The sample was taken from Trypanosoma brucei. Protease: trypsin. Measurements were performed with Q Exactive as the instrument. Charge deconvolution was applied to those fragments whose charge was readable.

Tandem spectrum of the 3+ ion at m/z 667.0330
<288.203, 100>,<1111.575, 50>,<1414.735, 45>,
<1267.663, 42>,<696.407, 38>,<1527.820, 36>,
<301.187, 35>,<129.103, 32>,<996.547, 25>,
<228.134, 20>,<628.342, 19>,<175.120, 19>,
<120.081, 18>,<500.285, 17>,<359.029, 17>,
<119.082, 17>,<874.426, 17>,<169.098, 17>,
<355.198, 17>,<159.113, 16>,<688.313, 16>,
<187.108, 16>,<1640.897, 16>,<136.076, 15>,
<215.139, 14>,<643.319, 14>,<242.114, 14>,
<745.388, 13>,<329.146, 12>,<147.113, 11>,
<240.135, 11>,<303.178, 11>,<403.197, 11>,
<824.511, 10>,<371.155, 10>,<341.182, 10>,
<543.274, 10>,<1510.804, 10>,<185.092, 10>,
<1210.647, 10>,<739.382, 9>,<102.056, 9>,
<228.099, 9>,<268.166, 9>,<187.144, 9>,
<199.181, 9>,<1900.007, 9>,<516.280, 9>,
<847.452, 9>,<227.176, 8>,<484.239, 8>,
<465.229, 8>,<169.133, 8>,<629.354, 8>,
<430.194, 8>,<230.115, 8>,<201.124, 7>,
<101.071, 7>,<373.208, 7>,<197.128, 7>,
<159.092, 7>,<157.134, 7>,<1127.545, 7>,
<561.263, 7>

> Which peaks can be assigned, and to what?
288.203 (y2), 1111.575 (y10), 1414.735 (y13), 1267.663 (y12), 696.407 (y6), 1527.820 (y14), 996.547 (y9), 175.120 (y1), 120.081 (imm(F)), 500.285 (y4), 169.098 (b2-H2O), 159.113 (a2), 187.108 (b2), 1640.897 (y15), 215.139 (internal TL), 329.146 (internal GVN[Deamidated]G), 240.135 (b3-H2O), 824.511 (y7), 341.182 (b4-H2O), 1510.804 (y14-NH3), 1210.647 (y11), 187.144 (internal TL-CO), 199.181 (internal LL-CO), 1900.007 (y18), 847.452 (b17-H2O++), 227.176 (internal LL), 169.133 (internal PV-CO), 373.208 (internal SATL), 197.128 (internal PV)

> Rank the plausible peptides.
VSATLLFGVN[Deamidated]GDKPVPDLR (confident, 99%)